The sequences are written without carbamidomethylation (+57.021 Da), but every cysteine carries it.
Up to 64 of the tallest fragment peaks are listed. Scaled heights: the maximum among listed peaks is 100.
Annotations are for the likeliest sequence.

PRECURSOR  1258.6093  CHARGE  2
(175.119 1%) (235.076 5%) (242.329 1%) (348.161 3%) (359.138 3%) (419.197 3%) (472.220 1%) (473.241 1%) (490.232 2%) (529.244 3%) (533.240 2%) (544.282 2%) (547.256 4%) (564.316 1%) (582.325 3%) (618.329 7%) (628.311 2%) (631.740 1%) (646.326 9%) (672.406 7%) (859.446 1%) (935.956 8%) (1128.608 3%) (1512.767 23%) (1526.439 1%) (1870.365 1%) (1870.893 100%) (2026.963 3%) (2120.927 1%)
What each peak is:
- y1, 175.12
- y6, 672.41
- y11, 1128.61
- y15, 1512.77
- y18, 1870.89
- y18^2, 935.96
- b2, 235.08
- b3, 348.16
- b4, 419.20
- b5, 490.23
- b6, 547.26
- b7, 646.33
- b5-18, 472.22
- b6-18, 529.24
- b7-64, 582.33
- b7-18, 628.31
- a7, 618.33
- int PCT, 359.14
Leading candidate: SM(ox)IAAGVPCTPGTEGNVADLAEALR
Probability correct: 0.90
PTMs: oxidation on M2 | Elemental formula: C104H174N30O38S2 | Monoisotopic mass: 2515.2047 Da | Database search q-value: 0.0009 | Measured neutral mass: 2515.204 Da | Order not shown by the fragments: S1-M2, P8-T10, P11-E14, G15-D19, L20-L24

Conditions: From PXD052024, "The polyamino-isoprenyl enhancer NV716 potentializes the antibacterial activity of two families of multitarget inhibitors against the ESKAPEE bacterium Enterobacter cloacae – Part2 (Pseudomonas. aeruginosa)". Species of origin: Pseudomonas aeruginosa BWHPSA046. Recorded for this sample: strain: PAO1; material: total cell lysate; extract: streptavidin enrichment of desthiobiotin-clicked proteins. Cleaved with trypsin. Acquired on Q Exactive Plus. These are deconvoluted peaks, so an ion of higher charge, the precursor included, can appear at its 1+ m/z.